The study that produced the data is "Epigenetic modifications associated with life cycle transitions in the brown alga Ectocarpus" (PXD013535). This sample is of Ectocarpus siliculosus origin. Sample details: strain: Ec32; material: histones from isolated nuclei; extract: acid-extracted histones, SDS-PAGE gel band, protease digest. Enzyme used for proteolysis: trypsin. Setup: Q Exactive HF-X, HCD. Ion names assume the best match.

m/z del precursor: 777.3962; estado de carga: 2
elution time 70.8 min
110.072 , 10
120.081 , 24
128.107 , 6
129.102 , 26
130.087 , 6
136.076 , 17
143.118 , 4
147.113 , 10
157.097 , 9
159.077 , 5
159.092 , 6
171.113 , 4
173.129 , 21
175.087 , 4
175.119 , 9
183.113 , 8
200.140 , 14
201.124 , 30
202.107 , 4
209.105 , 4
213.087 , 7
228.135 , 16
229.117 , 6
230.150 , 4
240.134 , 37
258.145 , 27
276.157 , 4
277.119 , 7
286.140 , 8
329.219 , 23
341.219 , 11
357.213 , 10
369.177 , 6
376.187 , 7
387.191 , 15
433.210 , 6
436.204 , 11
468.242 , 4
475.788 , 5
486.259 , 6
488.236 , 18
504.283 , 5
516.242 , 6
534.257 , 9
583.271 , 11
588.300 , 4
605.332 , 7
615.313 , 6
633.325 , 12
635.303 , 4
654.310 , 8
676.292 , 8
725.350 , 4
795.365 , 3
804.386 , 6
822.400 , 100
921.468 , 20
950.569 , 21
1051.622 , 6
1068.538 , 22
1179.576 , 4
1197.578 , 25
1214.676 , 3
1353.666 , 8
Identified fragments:
imm. F 120.081
y_1-H2O 129.102
y_1-NH3 130.087
y_1 147.113
int GV 157.097
int TG 159.077
a_2 173.129
b_2-H2O 183.113
b_2 201.124
int VE 229.117
a_3 230.150
b_3-H2O 240.134
b_3 258.145
int EF 277.119
int GVE 286.140
a_4 329.219
b_4 357.213
int VEF 376.187
int GVEF 433.210
y_4 436.204
b_5-H2O 468.242
b_5 486.259
y_5 583.271
a_6 605.332
b_6-H2O 615.313
b_6 633.325
y_6 654.310
y_7 725.350
y_8-H2O 804.386
y_8 822.400
y_9 921.468
y_10 1068.538
y_11-H2O 1179.576
y_11 1197.578
y_13 1353.666
Suggested sequence: VTGVEFVPAAFSSDK (0.99)
PTMs: none
Monoisotopic mass: 1552.7773 Da
Bond coverage: 11 of 14
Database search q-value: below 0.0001
Organism: Ectocarpus siliculosus
Precursor neutral mass: 1552.778 Da
Residues whose order the peaks leave open: V1-T2, S12-D14